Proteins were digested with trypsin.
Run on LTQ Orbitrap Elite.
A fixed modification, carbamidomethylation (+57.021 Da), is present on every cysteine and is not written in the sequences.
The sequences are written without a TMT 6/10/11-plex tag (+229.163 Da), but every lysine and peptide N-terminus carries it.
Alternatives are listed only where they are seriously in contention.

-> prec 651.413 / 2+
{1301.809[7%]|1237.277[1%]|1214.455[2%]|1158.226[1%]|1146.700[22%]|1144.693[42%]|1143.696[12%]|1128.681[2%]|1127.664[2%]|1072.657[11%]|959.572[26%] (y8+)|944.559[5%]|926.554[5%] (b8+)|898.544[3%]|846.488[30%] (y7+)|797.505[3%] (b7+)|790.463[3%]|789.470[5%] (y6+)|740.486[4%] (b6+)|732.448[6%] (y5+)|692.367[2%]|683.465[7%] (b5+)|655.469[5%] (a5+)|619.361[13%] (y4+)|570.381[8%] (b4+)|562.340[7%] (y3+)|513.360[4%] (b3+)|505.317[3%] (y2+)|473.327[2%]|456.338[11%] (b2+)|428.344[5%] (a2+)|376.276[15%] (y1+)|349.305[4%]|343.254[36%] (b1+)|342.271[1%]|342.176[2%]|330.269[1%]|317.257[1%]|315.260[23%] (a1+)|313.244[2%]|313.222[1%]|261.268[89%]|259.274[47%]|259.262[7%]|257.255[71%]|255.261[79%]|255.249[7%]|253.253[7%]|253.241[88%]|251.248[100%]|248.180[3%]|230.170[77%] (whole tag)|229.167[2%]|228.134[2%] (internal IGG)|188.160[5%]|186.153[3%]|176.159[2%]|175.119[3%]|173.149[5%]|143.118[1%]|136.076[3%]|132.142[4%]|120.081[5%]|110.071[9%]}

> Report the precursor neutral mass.
The neutral mass is 1300.811 Da, from (m/z − 1.00728) × 2.

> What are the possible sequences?
1. LIGGLGGEK, firm, 99%